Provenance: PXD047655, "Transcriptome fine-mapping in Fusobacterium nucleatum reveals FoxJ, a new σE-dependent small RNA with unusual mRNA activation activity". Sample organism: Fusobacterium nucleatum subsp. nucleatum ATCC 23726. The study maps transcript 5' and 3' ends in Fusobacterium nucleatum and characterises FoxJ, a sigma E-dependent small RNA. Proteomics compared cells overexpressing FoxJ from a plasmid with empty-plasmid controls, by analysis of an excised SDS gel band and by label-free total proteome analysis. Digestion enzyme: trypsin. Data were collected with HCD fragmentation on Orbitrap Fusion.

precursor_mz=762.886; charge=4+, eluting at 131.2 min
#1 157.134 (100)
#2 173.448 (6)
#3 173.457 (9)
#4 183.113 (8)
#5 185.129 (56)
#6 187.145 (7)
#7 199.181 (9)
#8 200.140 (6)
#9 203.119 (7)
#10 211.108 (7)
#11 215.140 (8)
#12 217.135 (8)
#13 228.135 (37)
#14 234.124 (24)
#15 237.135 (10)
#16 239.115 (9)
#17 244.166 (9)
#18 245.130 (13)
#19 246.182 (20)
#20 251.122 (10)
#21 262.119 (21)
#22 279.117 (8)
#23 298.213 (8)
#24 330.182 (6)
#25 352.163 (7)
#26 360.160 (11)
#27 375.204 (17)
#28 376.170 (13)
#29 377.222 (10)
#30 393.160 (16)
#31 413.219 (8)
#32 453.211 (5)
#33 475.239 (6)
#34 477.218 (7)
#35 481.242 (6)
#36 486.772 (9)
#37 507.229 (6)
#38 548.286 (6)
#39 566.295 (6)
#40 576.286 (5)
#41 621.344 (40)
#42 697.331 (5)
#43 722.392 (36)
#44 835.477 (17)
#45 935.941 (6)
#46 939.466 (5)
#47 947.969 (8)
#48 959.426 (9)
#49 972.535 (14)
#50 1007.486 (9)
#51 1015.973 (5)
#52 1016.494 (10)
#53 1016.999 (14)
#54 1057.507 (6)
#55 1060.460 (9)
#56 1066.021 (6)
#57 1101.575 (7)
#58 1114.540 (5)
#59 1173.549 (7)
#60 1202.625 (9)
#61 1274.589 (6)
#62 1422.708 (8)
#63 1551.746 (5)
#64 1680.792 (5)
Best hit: AIINFMLDVHTLEEGYTEHITPFMVK - 0.50 or ALINFMLDVHTLEEGYTEHITPFMVK - 0.50
Mass alone cannot separate the I and L versions.
Observed mass: 3047.515 Da
Labelled peaks under the best match: y2 246.182, y3 377.222, y5 621.344, y6 722.392, y7 835.477, y8 972.535, y8++ 486.772, y9 1101.575, y10 1202.625, y12 1422.708, y13 1551.746, y14 1680.792, y16++ 947.969, y17++ 1016.494, b2 185.129, b3 298.213, y17-H2O++ 1007.486, y19-H2O++ 1114.540, a2 157.134, int. TL-CO 187.145, int. IN-CO 200.140, int. TL 215.140, int. PF-CO 217.135, int. IN 228.135, int. NF-CO 234.124, int. VH 237.135, int. HT 239.115, int. PF 245.130, int. FM-CO 251.122, int. NF 262.119, int. FM 279.117, int. DVH 352.163, int. MLD 360.160, int. INF 375.204, int. PFM 376.170, int. NFM 393.160, int. DVHT 453.211, int. PFMV 475.239, int. TPFM 477.218, int. HTLE 481.242, int. FMLD 507.229, y17++ isotope 1016.999